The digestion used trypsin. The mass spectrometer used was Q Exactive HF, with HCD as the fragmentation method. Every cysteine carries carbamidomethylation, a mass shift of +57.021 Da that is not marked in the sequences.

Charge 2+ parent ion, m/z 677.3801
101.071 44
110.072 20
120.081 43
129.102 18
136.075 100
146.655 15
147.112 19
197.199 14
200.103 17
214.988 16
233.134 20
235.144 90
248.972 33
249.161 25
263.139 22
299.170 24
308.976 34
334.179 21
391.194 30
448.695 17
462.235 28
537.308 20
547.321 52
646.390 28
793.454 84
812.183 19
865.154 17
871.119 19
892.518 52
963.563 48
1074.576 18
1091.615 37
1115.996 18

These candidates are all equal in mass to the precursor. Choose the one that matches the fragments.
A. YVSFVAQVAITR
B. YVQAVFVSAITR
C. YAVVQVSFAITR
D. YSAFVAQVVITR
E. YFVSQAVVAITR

Chosen: B (YVQAVFVSAITR).

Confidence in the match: secure, 99%
Assignments: 136.075 -> imm Y, 235.144 -> a2, 793.454 -> y7, 892.518 -> y8, 547.321 -> y5, 963.563 -> y9, 101.071 -> imm Q, 120.081 -> imm F, 1091.615 -> y10, 391.194 -> b3, 646.390 -> y6, 462.235 -> b4, 299.170 -> internal-VQA, 263.139 -> b2, 334.179 -> internal-FVS, 537.308 -> y10-H2O++, 1074.576 -> y10-NH3, 200.103 -> internal-QA